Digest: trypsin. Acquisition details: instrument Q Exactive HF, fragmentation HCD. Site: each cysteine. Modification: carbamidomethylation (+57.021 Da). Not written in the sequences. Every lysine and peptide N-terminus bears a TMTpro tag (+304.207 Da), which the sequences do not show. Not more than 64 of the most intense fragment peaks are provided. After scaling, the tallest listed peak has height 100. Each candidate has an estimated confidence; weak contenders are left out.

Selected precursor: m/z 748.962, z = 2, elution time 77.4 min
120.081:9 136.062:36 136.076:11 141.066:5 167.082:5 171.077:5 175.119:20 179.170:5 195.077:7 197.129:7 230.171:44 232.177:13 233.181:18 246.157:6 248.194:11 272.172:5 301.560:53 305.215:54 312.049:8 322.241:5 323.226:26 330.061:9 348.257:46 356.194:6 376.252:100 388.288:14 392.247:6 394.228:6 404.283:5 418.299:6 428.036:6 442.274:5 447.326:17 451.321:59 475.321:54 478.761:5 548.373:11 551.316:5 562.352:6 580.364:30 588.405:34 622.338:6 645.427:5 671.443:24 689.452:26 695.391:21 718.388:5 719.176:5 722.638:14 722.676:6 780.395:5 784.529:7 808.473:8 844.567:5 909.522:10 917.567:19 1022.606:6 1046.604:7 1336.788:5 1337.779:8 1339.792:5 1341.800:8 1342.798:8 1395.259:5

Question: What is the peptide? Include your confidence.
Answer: AVLTIDEK
Chance of being right: 99%

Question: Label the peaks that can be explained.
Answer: {"305.215": "cleaved tag", "348.257": "a1", "376.252": "b1", "447.326": "a2", "451.321": "y1", "475.321": "b2", "562.352": "y2-18", "580.364": "y2", "588.405": "b3", "671.443": "b4-18", "689.452": "b4", "695.391": "y3", "784.529": "b5-18", "808.473": "y4", "909.522": "y5", "917.567": "b6", "1022.606": "y6", "1046.604": "b7"}

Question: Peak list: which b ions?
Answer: b1, b2, b3, b4, b6 and b7.

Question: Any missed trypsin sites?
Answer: None present.

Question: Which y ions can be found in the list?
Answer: y1, y2, y3, y4, y5 and y6.